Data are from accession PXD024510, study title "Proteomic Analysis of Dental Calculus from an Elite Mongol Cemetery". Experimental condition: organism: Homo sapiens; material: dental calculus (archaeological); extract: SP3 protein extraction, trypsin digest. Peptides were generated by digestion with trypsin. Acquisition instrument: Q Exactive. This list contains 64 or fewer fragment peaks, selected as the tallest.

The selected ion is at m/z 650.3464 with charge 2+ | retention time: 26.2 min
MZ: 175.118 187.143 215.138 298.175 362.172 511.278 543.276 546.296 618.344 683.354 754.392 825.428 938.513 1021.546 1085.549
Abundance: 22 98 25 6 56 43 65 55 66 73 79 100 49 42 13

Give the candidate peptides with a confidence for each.
TIM[Oxidation]IAAHGNSLR
Reliability: very strong

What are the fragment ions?
175.118 y1, 187.143 a2, 215.138 b2, 298.175 b3-CH4SO, 362.172 b3, 511.278 y10-CH4SO^2, 543.276 y10^2, 546.296 b5, 618.344 parent-CH4SO^2, 683.354 y6, 754.392 b7, 825.428 y8, 938.513 y9, 1021.546 y10-CH4SO, 1085.549 y10

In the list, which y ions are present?
y1, y6, y8, y9 and y10.